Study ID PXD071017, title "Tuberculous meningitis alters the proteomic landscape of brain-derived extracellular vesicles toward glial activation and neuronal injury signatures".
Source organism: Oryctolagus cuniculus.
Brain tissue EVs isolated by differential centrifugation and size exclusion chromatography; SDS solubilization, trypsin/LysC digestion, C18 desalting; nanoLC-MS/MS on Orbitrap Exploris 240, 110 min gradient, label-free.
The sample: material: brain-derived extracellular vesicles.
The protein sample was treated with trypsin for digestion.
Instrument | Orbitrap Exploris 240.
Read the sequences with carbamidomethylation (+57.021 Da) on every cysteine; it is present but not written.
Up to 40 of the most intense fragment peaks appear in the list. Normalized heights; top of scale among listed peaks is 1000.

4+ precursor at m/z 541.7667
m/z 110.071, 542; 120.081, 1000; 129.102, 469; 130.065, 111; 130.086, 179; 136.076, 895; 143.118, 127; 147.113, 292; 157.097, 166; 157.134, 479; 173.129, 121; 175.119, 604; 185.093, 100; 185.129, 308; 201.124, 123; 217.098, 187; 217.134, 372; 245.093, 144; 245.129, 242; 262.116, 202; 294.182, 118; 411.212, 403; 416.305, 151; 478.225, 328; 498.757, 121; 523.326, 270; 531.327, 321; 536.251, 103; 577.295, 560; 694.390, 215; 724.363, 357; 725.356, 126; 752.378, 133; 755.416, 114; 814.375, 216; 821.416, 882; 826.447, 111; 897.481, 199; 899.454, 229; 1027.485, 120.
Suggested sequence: ISGASEKDIVHSGLAYTMER, 0.90
Mods: none
Precursor error: -11.7 ppm
Intensity explained: 26%
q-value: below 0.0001
Organism: Oryctolagus cuniculus
Neutral mass: 2163.038 Da
Order not shown by the fragments: I1-S2, G3-H11, S12-Y16, M18-E19
Explained peaks:
| m/z | ion |
|---|---|
| 110.071 | imm(H) |
| 136.076 | imm(Y) |
| 173.129 | a2 |
| 175.119 | y1 |
| 201.124 | b2 |
| 536.251 | y4 |
| 577.295 | b17+++ |
| 1027.485 | y9 |